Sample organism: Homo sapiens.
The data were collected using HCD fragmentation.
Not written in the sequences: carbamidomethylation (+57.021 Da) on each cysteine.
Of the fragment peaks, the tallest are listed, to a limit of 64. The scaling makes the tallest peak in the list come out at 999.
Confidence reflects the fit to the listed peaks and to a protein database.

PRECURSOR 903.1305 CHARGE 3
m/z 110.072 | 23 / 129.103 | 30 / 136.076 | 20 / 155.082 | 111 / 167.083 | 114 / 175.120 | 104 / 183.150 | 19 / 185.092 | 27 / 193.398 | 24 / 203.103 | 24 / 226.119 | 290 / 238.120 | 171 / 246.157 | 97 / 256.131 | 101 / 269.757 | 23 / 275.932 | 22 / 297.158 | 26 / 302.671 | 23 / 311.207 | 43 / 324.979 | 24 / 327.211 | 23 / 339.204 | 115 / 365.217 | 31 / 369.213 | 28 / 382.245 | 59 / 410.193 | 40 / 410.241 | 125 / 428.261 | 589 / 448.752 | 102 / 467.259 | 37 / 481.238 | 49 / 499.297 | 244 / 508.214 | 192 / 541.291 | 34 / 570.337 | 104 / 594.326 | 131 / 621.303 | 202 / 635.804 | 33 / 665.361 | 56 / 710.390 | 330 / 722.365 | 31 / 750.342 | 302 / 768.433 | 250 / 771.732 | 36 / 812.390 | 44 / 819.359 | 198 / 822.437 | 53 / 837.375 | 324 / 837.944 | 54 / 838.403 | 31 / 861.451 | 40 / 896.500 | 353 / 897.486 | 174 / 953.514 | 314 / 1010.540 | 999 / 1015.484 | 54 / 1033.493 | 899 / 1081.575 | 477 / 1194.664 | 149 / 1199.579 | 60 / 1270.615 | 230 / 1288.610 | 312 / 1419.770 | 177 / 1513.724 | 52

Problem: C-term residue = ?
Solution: Residue: arginine (R).

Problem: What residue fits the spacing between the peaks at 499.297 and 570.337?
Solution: The distance between the peaks is 71.040, which fits the residue mass of alanine (A), 71.037.

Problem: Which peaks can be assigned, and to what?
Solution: imm. H = 110.072, internal PG = 155.082, internal SP-H2O = 167.083, y1 = 175.120, internal SP = 185.092, internal APG = 226.119, internal PSA-H2O = 238.120, internal PSA = 256.131, internal APGA = 297.158, internal PGAL = 339.204, internal PGALA = 410.241, y4 = 428.261, y9^2 = 448.752, internal PGALAG = 467.259, internal PSAPGA = 481.238, y5 = 499.297, b4 = 508.214, y12^2 = 541.291, y6 = 570.337, b5 = 621.303, b12-H2O^2 = 635.804, y16^2 = 710.390, b6 = 750.342, b7-H2O = 819.359, y26^3 = 822.437, b7 = 837.375, y19^2 = 837.944, y9 = 896.500, y10 = 953.514, y11 = 1010.540, b9-H2O = 1015.484, b9 = 1033.493, y12 = 1081.575, y13 = 1194.664, b11-H2O = 1199.579, b12-H2O = 1270.615, b12 = 1288.610, y16 = 1419.770, b15 = 1513.724

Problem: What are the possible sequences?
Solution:
1. (ac)-AEQHLESPVPSAPGALAGGPTQAAPGVR 99%